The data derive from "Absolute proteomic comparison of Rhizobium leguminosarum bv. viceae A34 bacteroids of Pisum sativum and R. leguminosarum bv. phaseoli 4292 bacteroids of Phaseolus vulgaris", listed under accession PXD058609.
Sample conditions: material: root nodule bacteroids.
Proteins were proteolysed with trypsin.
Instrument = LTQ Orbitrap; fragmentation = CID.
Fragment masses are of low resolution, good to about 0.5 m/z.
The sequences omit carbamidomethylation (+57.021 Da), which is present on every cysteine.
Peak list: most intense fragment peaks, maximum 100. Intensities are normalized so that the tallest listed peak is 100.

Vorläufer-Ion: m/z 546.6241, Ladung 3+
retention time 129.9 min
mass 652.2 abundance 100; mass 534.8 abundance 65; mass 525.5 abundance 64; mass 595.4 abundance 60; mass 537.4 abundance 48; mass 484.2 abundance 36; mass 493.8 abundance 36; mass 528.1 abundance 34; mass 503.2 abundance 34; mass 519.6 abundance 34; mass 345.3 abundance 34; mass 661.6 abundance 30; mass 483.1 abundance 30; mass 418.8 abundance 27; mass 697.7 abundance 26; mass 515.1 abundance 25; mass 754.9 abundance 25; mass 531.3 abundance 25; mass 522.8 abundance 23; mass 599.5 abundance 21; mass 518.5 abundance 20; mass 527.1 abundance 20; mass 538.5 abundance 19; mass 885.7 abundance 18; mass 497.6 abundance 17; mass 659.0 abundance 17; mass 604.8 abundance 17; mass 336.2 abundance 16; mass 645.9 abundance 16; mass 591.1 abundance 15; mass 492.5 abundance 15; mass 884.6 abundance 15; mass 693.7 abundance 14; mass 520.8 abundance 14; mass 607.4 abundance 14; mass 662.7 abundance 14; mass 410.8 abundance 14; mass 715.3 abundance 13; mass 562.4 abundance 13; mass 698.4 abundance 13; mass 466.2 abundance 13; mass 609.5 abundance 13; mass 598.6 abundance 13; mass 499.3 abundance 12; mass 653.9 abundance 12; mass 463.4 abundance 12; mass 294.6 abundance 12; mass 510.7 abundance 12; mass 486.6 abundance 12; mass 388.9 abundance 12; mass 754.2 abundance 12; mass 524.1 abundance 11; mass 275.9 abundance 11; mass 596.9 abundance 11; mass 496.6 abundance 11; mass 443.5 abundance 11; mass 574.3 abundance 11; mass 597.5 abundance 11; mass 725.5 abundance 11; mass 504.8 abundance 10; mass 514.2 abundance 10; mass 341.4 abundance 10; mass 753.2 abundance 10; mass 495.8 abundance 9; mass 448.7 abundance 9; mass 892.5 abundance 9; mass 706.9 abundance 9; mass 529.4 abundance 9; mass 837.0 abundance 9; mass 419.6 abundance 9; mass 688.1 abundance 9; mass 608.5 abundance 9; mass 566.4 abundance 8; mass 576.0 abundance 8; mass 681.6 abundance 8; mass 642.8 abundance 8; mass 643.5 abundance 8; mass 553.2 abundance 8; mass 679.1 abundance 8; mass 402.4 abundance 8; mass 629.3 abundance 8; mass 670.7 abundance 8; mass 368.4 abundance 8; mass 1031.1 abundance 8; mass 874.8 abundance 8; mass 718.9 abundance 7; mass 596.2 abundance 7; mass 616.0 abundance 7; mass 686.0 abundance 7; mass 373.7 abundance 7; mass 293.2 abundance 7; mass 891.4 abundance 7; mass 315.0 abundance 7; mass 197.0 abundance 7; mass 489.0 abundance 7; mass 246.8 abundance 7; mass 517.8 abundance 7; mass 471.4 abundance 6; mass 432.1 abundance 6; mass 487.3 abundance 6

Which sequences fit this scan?
  MGM[Oxidation]LVAKDNLGFGLR (0.85)
  M[Oxidation]GMLVAKDNLGFGLR (0.10)
The doubt is over which residue is modified.

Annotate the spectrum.
652.2 → y12^2+
595.4 → y11^2+
484.2 → y13^3+
503.2 → y14^3+
345.3 → y3
336.2 → b3
388.9 → y7^2+
754.2 → y14^2+
725.5 → y13^2+
891.4 → y8
489.0 → b9^2+
246.8 → y4^2+